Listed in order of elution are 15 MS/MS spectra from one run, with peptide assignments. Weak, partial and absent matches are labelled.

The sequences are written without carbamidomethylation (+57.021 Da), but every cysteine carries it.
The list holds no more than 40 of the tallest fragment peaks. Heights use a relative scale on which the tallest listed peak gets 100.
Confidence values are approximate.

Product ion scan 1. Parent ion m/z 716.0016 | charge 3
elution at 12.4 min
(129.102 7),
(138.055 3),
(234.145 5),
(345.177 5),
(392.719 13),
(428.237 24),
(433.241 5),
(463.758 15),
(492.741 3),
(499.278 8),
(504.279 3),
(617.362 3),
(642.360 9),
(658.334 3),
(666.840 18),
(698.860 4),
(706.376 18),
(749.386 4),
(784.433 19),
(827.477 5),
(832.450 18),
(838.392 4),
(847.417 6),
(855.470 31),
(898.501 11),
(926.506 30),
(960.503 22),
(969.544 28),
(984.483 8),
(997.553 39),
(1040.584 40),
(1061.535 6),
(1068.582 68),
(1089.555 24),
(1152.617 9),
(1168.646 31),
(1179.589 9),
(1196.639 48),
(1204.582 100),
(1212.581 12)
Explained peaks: [(129.102, "y1-H2O"), (492.741, "y9²⁺"), (617.362, "y6"), (698.860, "y13²⁺"), (749.386, "y14²⁺"), (847.417, "y8"), (984.483, "y9"), (1212.581, "y11")]
Interpretation: AM[+15.9949]GCNVTAIDIHDDKAAEAK
ID confidence: highly likely, 90%

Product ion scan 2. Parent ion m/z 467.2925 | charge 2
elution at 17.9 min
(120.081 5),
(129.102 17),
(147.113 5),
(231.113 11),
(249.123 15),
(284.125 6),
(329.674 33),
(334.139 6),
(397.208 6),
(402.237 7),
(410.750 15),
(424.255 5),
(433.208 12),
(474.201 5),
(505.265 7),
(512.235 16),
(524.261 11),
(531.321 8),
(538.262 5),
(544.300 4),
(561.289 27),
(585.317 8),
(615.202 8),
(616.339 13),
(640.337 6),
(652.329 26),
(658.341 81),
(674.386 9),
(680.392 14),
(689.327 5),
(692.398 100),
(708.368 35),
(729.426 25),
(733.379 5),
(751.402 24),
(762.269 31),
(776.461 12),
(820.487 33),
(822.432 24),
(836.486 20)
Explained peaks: [(120.081, "F immonium"), (129.102, "y1-H2O"), (147.113, "y1"), (334.139, "GFE internal"), (402.237, "y7-NH3²⁺"), (410.750, "y7²⁺"), (433.208, "GFEV internal"), (674.386, "b6"), (692.398, "y6"), (820.487, "y7")]
Interpretation: LKGFEVIK
ID confidence: almost certain, 98%

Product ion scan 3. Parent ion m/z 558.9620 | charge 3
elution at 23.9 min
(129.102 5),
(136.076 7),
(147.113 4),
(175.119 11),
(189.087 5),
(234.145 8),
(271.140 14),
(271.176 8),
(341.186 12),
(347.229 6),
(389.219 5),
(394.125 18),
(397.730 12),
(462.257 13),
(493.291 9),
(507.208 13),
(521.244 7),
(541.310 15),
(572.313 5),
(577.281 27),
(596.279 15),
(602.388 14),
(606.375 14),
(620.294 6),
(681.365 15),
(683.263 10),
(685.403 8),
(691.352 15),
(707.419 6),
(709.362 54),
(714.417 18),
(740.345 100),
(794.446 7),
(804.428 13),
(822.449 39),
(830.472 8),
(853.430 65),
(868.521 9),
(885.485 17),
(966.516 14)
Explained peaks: [(129.102, "y1-H2O"), (136.076, "Y immonium"), (147.113, "y1"), (189.087, "a2"), (234.145, "y2"), (347.229, "y3"), (394.125, "YDD internal"), (462.257, "y4"), (507.208, "IYDD internal"), (521.244, "b5-H2O"), (577.281, "y5"), (596.279, "b6"), (681.365, "a7"), (691.352, "b7-H2O"), (709.362, "b7"), (740.345, "y6"), (822.449, "b8"), (853.430, "y7"), (966.516, "y8")]
Interpretation: DTGKHGLIIYDDLSK
ID confidence: almost certain, 99%

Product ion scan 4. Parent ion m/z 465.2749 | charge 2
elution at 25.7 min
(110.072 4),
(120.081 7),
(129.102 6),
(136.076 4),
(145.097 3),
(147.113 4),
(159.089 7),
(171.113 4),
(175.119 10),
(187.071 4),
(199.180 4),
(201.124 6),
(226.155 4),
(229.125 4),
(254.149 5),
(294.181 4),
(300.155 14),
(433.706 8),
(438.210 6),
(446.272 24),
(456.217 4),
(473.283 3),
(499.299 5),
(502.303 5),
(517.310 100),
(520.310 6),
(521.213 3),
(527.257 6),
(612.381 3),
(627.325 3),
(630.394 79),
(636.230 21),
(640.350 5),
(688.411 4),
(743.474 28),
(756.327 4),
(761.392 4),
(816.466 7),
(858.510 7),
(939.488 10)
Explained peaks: [(171.113, "VA internal"), (175.119, "y1"), (187.071, "b2"), (201.124, "TV internal"), (300.155, "b3"), (446.272, "y4"), (499.299, "y5-H2O"), (517.310, "y5"), (612.381, "y6-H2O"), (630.394, "y6"), (743.474, "y7"), (858.510, "y8")]
Interpretation: ADLLATVAR
ID confidence: almost certain, 99%

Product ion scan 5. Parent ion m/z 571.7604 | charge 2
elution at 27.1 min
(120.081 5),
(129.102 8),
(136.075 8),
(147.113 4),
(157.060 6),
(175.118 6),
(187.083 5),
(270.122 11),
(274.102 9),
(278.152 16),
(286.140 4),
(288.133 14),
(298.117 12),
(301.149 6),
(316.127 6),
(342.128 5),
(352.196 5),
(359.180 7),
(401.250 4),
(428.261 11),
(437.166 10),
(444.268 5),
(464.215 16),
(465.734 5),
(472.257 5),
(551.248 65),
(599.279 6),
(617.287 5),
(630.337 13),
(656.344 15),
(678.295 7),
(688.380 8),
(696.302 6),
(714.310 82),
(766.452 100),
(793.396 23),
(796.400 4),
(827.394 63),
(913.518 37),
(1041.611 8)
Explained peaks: [(129.102, "y1-H2O"), (136.075, "Y immonium"), (147.113, "y1"), (274.102, "SGE internal"), (278.152, "y2"), (288.133, "a2"), (298.117, "b2-H2O"), (316.127, "b2"), (437.166, "YSGE internal"), (464.215, "y4"), (551.248, "y5"), (696.302, "y6-H2O"), (714.310, "y6"), (827.394, "y7")]
Interpretation: EWLYSGEMK
ID confidence: almost certain, 99%

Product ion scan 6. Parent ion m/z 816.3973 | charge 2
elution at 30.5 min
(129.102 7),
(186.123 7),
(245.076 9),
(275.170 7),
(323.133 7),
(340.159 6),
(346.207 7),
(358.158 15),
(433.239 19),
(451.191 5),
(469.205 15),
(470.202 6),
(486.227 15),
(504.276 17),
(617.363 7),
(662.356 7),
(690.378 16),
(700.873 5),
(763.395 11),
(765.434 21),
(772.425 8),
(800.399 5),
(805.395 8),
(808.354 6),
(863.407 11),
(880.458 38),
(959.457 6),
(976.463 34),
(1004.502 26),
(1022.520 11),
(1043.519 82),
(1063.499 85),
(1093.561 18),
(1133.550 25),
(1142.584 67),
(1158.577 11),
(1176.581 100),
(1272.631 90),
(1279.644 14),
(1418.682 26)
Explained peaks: [(129.102, "y1-H2O"), (186.123, "a2"), (662.356, "y5"), (1004.502, "y9"), (1133.550, "y10"), (1418.682, "y13")]
Interpretation: NVGEVEGEGVTEWVK
ID confidence: highly likely, 90%

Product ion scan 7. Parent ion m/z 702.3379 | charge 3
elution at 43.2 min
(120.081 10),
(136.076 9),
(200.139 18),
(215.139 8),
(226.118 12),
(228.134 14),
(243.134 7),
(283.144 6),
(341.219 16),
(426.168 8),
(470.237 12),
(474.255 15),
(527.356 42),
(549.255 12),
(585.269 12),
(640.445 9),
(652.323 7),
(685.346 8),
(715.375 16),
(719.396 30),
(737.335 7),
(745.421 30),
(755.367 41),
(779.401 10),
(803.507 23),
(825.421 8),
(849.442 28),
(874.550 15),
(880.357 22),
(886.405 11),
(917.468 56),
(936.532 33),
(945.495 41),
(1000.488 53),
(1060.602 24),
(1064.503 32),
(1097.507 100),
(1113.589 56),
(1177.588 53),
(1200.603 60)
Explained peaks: [(120.081, "F immonium"), (136.076, "Y immonium"), (200.139, "a2"), (228.134, "b2"), (341.219, "b3"), (426.168, "YFD internal"), (470.237, "y4"), (549.255, "y10²⁺"), (585.269, "y5"), (755.367, "y7"), (886.405, "y8"), (1097.507, "y10")]
Interpretation: NLILYFDEPNMGIDHDAK
ID confidence: highly likely, 90%

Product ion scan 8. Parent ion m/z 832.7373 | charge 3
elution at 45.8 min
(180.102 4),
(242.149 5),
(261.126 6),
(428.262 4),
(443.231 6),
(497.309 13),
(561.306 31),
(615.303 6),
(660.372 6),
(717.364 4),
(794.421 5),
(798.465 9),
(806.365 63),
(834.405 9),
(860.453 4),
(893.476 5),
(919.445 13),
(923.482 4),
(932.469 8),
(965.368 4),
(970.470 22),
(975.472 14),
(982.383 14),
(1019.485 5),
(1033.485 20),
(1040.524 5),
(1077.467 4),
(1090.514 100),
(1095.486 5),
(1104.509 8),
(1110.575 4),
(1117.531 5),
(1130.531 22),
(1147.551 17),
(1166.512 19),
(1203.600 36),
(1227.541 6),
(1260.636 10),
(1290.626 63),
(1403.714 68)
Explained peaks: [(497.309, "y5-CH4SO"), (561.306, "y5"), (660.372, "y6"), (860.453, "y8"), (965.368, "b10-NH3"), (975.472, "y9"), (982.383, "b10"), (1040.524, "y10-CH4SO"), (1077.467, "b11-H2O"), (1095.486, "b11"), (1104.509, "y10"), (1166.512, "b12")]
Interpretation: FGDTAANTGM[+15.9949]LALLEDAEVPVM[+15.9949]AK
ID confidence: highly likely, 90%

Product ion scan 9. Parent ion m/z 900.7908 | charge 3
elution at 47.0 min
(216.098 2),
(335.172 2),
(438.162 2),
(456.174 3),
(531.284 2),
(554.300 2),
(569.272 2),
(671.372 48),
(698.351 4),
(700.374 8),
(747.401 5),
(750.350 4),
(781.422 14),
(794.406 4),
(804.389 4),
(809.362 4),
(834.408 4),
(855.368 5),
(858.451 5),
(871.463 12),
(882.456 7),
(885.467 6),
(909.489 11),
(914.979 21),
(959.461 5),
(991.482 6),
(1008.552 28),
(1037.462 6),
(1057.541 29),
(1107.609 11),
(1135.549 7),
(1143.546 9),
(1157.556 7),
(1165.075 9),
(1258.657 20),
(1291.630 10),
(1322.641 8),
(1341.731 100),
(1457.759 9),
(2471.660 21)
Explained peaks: [(216.098, "SQ internal"), (456.174, "b4-H2O"), (531.284, "y4"), (671.372, "y11²⁺"), (781.422, "y6"), (855.368, "b8-NH3"), (871.463, "y15²⁺"), (909.489, "y7"), (914.979, "y16²⁺"), (1008.552, "y8"), (1057.541, "y19²⁺"), (1107.609, "y9"), (1341.731, "y11")]
Interpretation: EESQLGDISTLADPHVVQHLIENR
ID confidence: highly likely, 90%

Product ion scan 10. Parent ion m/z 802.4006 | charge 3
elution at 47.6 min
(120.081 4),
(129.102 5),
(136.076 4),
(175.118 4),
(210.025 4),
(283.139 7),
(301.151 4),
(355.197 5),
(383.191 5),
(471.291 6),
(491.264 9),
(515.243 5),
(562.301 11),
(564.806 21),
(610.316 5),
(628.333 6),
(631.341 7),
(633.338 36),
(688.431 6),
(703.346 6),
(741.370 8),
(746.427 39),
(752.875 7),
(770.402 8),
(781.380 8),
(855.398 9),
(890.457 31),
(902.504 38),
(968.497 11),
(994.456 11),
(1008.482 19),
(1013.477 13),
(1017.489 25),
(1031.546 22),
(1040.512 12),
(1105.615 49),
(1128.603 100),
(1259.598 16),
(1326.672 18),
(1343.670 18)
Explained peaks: [(129.102, "y1-H2O"), (283.139, "b4-H2O"), (301.151, "b4"), (383.191, "PEGV internal"), (491.264, "y4"), (515.243, "b6"), (562.301, "y5"), (564.806, "y11²⁺"), (610.316, "b7-H2O"), (628.333, "b7"), (633.338, "y6"), (741.370, "b8-H2O"), (746.427, "y7"), (902.504, "y9"), (1031.546, "y10"), (1128.603, "y11"), (1259.598, "b14-H2O"), (1326.672, "y14-NH3")]
Interpretation: AGTAVDIMM[+15.9949]GVGGTPEGVIAACALK
ID confidence: about even, 55%
Next best: AGTAVDIM[+15.9949]MGVGGTPEGVIAACALK, less likely, 35%

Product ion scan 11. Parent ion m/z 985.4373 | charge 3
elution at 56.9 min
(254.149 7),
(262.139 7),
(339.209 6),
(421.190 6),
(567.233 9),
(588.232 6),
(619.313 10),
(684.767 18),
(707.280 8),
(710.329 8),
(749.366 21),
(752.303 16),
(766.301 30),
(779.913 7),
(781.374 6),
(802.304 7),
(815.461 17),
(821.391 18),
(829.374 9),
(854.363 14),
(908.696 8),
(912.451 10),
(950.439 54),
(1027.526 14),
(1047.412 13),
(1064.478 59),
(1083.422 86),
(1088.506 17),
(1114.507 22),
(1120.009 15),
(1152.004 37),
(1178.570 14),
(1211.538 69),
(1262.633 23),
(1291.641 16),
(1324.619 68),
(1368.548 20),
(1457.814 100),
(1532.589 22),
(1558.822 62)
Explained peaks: [(567.233, "b6"), (619.313, "y5"), (684.767, "b14²⁺"), (766.301, "b15²⁺"), (821.391, "y7"), (950.439, "y8"), (1064.478, "y9"), (1083.422, "b11"), (1211.538, "y10"), (1324.619, "y11"), (1368.548, "b14")]
Interpretation: SGHPGMPMGCAPMGYVLFNEAMNFNPK
ID confidence: highly likely, 90%

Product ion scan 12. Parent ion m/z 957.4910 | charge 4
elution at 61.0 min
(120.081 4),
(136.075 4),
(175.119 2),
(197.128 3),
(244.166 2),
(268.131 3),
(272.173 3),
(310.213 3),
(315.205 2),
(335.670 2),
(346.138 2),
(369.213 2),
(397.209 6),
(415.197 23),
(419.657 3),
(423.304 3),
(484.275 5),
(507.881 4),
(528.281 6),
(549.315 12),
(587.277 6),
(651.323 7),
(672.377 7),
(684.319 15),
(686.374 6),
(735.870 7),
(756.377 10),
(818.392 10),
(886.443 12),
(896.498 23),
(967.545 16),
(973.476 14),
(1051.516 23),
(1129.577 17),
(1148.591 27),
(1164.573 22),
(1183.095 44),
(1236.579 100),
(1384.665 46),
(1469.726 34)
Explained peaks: [(120.081, "F immonium"), (136.075, "Y immonium"), (244.166, "y2"), (315.205, "y3"), (397.209, "PALD internal"), (484.275, "y9²⁺"), (549.315, "y5"), (686.374, "y6"), (896.498, "y8"), (967.545, "y9"), (1129.577, "b11"), (1183.095, "y22²⁺"), (1469.726, "y13")]
Interpretation: VALLNDFEAVGYGIPALDATDLVCLNDAPIHPHAPK
ID confidence: highly likely, 90%

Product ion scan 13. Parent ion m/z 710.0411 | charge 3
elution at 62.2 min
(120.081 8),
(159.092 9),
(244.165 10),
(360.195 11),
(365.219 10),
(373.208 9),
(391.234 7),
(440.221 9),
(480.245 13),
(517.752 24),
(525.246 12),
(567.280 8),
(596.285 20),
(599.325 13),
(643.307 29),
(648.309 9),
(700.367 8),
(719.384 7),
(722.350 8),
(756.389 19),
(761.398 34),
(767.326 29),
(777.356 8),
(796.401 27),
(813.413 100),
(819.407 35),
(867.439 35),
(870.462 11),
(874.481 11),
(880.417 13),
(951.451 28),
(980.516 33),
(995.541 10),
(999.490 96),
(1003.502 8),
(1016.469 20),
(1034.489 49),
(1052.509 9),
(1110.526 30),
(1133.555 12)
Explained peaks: [(120.081, "F immonium"), (159.092, "W immonium"), (360.195, "b3"), (365.219, "y3"), (373.208, "GTLT internal"), (480.245, "y4"), (599.325, "b6-H2O"), (643.307, "y5"), (756.389, "y6"), (813.413, "y7"), (999.490, "y8"), (1110.526, "y9-NH3")]
Interpretation: IVM[+15.9949]VGTLTGLQWGIYDAFK
ID confidence: highly likely, 90%

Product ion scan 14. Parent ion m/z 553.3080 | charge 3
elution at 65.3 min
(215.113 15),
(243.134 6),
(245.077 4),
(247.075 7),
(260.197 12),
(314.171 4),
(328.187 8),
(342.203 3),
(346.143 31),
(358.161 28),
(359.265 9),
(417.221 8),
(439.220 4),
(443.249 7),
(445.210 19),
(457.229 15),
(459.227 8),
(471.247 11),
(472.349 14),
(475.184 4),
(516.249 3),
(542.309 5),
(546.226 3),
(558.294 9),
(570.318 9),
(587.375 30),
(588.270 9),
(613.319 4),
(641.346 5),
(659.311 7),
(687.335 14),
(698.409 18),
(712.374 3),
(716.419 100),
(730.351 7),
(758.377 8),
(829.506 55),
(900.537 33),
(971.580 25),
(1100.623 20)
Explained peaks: [(243.134, "IE internal"), (245.077, "ED internal"), (247.075, "DM internal"), (260.197, "y2"), (314.171, "IEA internal"), (328.187, "DLV internal"), (342.203, "VIE internal"), (346.143, "b3"), (358.161, "LED internal"), (359.265, "y3"), (445.210, "b4"), (457.229, "EDLV internal"), (459.227, "DMVI internal"), (471.247, "LEDL internal"), (472.349, "y4"), (542.309, "y10-NH3²⁺"), (558.294, "b5"), (587.375, "y5"), (687.335, "b6"), (698.409, "y6-H2O"), (716.419, "y6"), (758.377, "b7"), (829.506, "y7"), (900.537, "y8"), (971.580, "y9"), (1100.623, "y10")]
Interpretation: VDMVIEAALEDLVLK
ID confidence: almost certain, 99%

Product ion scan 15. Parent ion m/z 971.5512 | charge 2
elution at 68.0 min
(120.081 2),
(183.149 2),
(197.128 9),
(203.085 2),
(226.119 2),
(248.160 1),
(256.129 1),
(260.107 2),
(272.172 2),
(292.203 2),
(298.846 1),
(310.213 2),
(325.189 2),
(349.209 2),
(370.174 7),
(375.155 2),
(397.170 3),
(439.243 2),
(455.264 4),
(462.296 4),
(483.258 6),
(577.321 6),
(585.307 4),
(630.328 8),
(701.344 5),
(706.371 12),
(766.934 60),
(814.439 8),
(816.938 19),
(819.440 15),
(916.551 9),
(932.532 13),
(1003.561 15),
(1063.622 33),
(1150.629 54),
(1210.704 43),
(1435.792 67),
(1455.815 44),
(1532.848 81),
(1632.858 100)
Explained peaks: [(120.081, "F immonium"), (197.128, "b2"), (248.160, "y2"), (256.129, "PAS internal"), (292.203, "b3-H2O"), (310.213, "b3"), (349.209, "y3"), (370.174, "PASN internal"), (462.296, "y4"), (483.258, "PASNI internal"), (577.321, "y5"), (630.328, "PASNIF internal"), (706.371, "y6"), (816.938, "y15²⁺"), (819.440, "y7"), (932.532, "y8"), (1003.561, "y9"), (1150.629, "y10"), (1632.858, "y15")]
Interpretation: VPIPASNIFAILEDLTTK
ID confidence: almost certain, 99%

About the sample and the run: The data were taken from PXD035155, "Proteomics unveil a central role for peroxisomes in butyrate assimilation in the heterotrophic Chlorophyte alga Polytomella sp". The sample was prepared from Polytomella sp. SAG 198.80. The sample: strain: SAG 198.80; material: cells; medium: HBP medium with butyrate (1 gC/L); time: exponential growth phase. The peptides result from digestion with trypsin. Recorded on Q Exactive HF.